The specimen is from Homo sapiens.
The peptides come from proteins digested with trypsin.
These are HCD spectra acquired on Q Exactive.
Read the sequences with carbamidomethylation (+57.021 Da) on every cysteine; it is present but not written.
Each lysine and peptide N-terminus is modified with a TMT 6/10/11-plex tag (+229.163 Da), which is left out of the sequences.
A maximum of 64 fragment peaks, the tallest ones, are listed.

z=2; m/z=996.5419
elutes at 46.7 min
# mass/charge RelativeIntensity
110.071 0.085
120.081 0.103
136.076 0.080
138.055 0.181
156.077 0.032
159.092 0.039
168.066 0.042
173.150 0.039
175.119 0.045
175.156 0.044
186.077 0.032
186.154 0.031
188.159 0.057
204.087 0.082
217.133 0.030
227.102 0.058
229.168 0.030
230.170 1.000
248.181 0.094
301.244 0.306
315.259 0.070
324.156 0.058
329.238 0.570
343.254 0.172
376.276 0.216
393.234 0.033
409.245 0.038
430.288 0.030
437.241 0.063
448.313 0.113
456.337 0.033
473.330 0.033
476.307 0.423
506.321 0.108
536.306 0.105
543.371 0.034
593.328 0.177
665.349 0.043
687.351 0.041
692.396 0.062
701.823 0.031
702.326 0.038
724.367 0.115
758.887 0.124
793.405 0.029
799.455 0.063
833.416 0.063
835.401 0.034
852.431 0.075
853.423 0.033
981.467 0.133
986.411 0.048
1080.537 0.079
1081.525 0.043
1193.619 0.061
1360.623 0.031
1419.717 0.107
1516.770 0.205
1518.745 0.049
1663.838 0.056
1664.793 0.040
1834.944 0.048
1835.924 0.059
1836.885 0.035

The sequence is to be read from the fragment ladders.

Since the precursor at m/z 996.5419 has charge 2+, its neutral mass is 1991.069 Da.

From the C-terminus, the y series, with water plus one proton (19.018) as its origin:
y1 376.276: +357.258 = K(+229.16)
y2 536.306: +160.030 = C(+57.02)
y3 593.328: +57.022 = G
y4 724.367: +131.039 = M
y5 852.431: +128.064 = Q
y6 981.467: +129.036 = E
y7 1080.537: +99.070 = V
y8 1193.619: +113.082 = L/I
y10 1419.717: +226.098 = a gap (could be E + P, in either order)
y11 1516.770: +97.053 = P
y12 1663.838: +147.068 = F
Subtract the last y ion from the whole peptide (MH+): 328.24 = V with the terminal +229.16

b ladder from the N-terminus, baseline proton = 1.007:
b1 329.238: +328.231 = V with the terminal +229.16
b2 476.307: +147.069 = F
b 799.455: +323.148 = a gap (could be H + W, in either order)

Result: VFP{226.098}LVEQMGCK, incomplete where a mass is shown. Leu and Ile weigh the same, so both are written L.

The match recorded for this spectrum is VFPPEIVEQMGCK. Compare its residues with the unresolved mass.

226.098 = PE (calculated 226.095)
Whole peptide: calculated 1991.063 Da, measured 1991.069.

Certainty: 0.99
Fragment matches:
230.170 intact tag
329.238 b1
476.307 b2
301.244 a1
376.276 y1
1516.770 y11
593.328 y3
981.467 y6
758.887 y11(2+)
724.367 y4
448.313 a2
1419.717 y10
536.306 y2
120.081 imm F
1080.537 y7
852.431 y5
799.455 b5
437.241 internal PPEI
1193.619 y8
227.102 internal PE
324.156 internal PPE
1663.838 y12
665.349 internal PPEIVE
835.401 y5-17